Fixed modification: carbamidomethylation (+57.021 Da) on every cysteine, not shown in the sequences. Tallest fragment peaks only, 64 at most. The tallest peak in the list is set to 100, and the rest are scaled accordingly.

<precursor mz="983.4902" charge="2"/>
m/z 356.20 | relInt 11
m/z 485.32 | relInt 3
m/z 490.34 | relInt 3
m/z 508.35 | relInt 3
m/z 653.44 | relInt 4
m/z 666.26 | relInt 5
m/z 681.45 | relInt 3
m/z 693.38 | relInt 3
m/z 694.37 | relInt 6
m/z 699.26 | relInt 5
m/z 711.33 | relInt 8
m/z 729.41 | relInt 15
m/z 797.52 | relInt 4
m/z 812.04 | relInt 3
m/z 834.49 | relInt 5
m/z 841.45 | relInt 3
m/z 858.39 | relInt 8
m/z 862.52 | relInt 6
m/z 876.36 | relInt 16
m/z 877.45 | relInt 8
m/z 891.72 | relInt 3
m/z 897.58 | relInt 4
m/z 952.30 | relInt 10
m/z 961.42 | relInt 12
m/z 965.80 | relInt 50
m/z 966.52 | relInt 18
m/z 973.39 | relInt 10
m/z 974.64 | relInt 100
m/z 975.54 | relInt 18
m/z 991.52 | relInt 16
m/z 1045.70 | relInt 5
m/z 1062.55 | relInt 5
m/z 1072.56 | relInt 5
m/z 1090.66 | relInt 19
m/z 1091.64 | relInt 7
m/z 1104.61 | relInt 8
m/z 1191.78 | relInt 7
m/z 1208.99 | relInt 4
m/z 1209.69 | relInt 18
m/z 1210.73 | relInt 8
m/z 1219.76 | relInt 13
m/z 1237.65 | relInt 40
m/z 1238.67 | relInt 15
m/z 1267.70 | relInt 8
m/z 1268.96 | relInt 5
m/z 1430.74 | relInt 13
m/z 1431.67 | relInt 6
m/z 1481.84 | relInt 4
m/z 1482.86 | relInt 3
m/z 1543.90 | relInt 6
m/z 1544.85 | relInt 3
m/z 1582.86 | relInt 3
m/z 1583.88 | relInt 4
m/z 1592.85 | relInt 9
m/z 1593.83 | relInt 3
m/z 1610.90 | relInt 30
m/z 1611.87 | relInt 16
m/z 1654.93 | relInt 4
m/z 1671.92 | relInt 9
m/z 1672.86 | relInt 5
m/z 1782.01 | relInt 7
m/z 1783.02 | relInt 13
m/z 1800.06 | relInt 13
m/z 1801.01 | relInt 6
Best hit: R[Label:13C(6)15N(4)]QQIYYEVFPFEGNR[Label:13C(6)15N(4)]
Match confidence: 0.99
Elemental formula: C78[13C]12H128N16[15N]8O25
Calculated mass: 1964.9648 Da
Mass error: +0.5 ppm
Explained intensity: 73%
Bond coverage: 11 of 14
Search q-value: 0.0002
Organism: Staphylococcus aureus
Order taken from the database: P10-F11, G13-R15
Marked peaks:
974.64: precursor-H2O²⁺
1237.65: b(9)
1610.90: b(12)
1090.66: b(8)
975.54: y(8)
1209.69: a(9)
991.52: b(7)
1611.87: b(12)+i
876.36: y(7)
1238.67: b(9)+i
729.41: y(6)
1430.74: y(11)
1800.06: y(14)
1219.76: b(9)-H2O
356.20: y(3)
973.39: b(7)-H2O
1671.92: y(13)
1592.85: b(12)-H2O
858.39: y(7)-H2O
1267.70: y(10)
1104.61: y(9)
877.45: y(7)+i
711.33: y(6)-H2O
1091.64: b(8)+i
1801.01: y(14)+i
1543.90: y(12)
862.52: b(6)
1431.67: y(11)+i
1062.55: a(8)
834.49: a(6)
1072.56: b(8)-H2O
1672.86: y(13)+i
1481.84: b(11)
1654.93: y(13)-NH3
1582.86: a(12)
1544.85: y(12)+i
508.35: a(4)
681.45: b(5)-H2O
1482.86: b(11)+i
485.32: y(4)

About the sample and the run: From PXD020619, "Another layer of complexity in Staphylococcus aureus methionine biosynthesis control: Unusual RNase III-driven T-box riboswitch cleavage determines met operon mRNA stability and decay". The sample material stems from Staphylococcus aureus subsp. aureus str. Newman. Sample conditions: strain: Newman; material: cells; medium: chemically defined medium without methionine; treatment: methionine addition after methionine deprivation; dose: 10 mM methionine. For digestion, trypsin was used. Fragment m/z values are accurate only to about 0.5.